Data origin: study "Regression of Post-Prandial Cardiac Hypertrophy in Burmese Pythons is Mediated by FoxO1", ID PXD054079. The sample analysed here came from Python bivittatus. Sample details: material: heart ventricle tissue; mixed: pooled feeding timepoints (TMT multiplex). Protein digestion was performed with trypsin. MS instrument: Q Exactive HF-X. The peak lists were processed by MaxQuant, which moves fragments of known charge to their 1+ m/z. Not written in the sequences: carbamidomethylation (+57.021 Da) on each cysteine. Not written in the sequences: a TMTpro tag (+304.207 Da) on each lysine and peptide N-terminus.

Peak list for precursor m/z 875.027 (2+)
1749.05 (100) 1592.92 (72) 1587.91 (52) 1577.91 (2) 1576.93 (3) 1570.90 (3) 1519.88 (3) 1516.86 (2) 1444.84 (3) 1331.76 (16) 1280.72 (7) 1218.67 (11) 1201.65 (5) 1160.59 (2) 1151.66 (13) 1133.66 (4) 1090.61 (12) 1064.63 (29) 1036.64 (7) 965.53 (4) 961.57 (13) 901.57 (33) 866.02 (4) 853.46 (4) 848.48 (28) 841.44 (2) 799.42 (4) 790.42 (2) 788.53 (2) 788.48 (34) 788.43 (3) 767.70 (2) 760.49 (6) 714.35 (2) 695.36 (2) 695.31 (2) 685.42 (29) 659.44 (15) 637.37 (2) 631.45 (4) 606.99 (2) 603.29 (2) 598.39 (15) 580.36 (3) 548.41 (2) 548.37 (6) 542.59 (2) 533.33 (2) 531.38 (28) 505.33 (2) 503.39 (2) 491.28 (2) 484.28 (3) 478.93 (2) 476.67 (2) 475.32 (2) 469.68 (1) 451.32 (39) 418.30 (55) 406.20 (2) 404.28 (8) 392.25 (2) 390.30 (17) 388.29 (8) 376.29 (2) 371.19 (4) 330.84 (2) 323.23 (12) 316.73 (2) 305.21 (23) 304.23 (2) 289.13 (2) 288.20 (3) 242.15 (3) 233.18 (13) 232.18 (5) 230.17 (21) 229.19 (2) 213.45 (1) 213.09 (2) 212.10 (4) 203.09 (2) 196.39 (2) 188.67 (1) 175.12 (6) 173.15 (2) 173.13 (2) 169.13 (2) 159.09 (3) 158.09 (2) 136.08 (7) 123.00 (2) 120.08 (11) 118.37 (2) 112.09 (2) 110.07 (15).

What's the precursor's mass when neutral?
From (m/z − 1.00728) × 2 we get 1748.039 Da.

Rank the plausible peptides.
LLQELYSFK [0.99]

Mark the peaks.
mz,ion
451.32,y1
598.39,y2
685.42,y3
848.48,y4
961.57,y5
1090.61,y6
1218.67,y7
1331.76,y8
418.30,b1
531.38,b2
659.44,b3
788.48,b4
901.57,b5
1064.63,b6
1151.66,b7
1201.65,y7-NH3
1133.66,b7-H2O
1280.72,b8-H2O
390.30,a1
503.39,a2
631.45,a3
760.49,a4
1036.64,a6
866.02,precursor-H2O(2+)
1749.05,precursor
242.15,internal LQ
371.19,internal LQE
484.28,internal LQEL
120.08,immonium F
136.08,immonium Y
305.21,tag ion

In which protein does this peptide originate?
UPF0489 protein C5orf22 homolog (CUNH5orf22, A0A9F2R8E2), residues 293 to 301.

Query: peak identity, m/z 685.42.
The ion observed at m/z 685.42 is y3. It represents the last 3 residues (SFK), charge 1+.

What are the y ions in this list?
y1, y2, y3, y4, y5, y6, y7 and y8.